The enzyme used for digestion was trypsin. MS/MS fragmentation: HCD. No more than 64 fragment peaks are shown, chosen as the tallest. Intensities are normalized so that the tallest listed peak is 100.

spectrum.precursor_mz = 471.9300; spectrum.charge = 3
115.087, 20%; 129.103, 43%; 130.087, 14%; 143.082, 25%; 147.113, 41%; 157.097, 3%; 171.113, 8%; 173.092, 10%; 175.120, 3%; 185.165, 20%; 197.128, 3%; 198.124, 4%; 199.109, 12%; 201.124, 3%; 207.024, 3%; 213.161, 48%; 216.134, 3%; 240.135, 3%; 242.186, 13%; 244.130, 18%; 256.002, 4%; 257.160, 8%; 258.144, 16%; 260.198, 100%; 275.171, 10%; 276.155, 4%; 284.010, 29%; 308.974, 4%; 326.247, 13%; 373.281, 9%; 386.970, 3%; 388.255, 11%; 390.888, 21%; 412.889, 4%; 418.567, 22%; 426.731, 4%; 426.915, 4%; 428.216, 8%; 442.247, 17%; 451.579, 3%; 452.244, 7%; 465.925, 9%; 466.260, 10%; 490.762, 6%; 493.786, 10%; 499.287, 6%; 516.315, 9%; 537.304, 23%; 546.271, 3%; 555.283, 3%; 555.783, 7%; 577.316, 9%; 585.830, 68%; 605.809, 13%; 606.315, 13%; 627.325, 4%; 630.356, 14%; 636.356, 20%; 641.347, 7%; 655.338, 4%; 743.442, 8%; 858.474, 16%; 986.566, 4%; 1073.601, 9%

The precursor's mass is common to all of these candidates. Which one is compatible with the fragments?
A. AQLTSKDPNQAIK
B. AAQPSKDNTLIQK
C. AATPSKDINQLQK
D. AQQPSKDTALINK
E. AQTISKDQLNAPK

The answer is C. Tally of matched b and y ions: 2 for A, 5 for B, 16 for C, 2 for D and 1 for E.

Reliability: 99%
Assigned peaks:
mz,ion
147.113,y1
275.171,y2
388.255,y3
516.315,y4
630.356,y5
743.442,y6
858.474,y7
986.566,y8
493.786,y8 2+
1073.601,y9
537.304,y9 2+
585.830,y10 2+
390.888,y10 3+
636.356,y11 2+
143.082,b2
244.130,b3
428.216,b5
129.103,y1-H2O
130.087,y1-NH3
257.160,y2-H2O
258.144,y2-NH3
499.287,y4-NH3
577.316,y10-NH3 2+
115.087,a2
216.134,a3
465.925,precursor-H2O 3+
466.260,precursor-NH3 3+
171.113,int(TP-CO)
173.092,int(AT)
199.109,int(TP)